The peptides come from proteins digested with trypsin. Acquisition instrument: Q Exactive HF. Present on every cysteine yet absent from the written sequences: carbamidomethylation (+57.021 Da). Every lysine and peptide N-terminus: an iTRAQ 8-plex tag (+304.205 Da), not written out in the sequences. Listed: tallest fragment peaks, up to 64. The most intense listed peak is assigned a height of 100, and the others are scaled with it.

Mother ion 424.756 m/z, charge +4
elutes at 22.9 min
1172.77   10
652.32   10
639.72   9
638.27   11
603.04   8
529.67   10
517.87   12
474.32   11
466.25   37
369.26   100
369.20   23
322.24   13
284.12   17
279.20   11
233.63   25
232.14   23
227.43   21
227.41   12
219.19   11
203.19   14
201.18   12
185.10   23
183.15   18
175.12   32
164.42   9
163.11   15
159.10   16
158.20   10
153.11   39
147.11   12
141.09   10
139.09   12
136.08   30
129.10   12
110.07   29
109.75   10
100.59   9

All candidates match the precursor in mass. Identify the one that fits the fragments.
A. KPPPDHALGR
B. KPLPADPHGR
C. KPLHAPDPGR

Answer: B, KPLPADPHGR. Number of matched b and y ions: 3 for A, 8 for B and 4 for C.

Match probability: 99%
Explained peaks: 369.26 [b(1)++] | 466.25 [y(4)] | 175.12 [y(1)] | 110.07 [immonium H] | 233.63 [y(4)++] | 185.10 [y(3)++] | 369.20 [y(3)] | 232.14 [y(2)] | 284.12 [internal PAD] | 652.32 [y(6)]